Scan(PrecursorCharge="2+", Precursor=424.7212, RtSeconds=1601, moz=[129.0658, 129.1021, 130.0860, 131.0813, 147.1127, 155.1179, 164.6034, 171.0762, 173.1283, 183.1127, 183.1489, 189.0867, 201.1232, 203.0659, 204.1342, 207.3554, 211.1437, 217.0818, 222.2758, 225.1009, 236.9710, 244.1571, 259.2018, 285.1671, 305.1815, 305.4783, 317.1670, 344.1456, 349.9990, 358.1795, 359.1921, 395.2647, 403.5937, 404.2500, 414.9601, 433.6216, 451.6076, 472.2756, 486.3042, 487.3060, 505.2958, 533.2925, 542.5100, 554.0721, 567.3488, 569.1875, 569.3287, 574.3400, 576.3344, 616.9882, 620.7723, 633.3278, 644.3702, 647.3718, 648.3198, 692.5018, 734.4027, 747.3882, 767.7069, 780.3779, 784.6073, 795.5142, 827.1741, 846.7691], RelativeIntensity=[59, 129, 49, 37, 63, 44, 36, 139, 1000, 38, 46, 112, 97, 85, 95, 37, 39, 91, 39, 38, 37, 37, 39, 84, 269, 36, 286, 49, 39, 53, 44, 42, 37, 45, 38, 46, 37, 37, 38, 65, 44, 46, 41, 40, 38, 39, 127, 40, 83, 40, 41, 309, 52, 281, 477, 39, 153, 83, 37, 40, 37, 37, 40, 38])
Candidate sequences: {"TVDDITGK": "99%"}
Modifications: none
Elemental formula: C35H61N9O15
Calculated monoisotopic mass: 847.4287 Da
Intensity explained: 41%
Cleavages seen: 6 of 7
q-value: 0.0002
Protein match: T-complex protein 1 subunit alpha (CHLRE_10g439100v5, A8IIP9)
Position in protein: 186-193
Organism: Chlamydomonas reinhardtii
Order not shown by the fragments: D4-I5
Fragment matches:
* 129.10 = y1-H2O
* 130.09 = y1-NH3
* 147.11 = y1
* 173.13 = a2
* 183.11 = b2-H2O
* 201.12 = b2
* 204.13 = y2
* 305.18 = y3
* 344.15 = int DDI
* 533.29 = y5
* 648.32 = y6
* 747.39 = y7

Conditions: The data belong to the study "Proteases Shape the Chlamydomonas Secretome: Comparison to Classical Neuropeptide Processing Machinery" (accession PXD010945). Organism of origin: Chlamydomonas reinhardtii. Sample details: material: soluble secretome of mating gametes; extract: SDS-PAGE gel slice, tryptic digest. Proteins were proteolysed with trypsin. Note that the instrument was Orbitrap Fusion.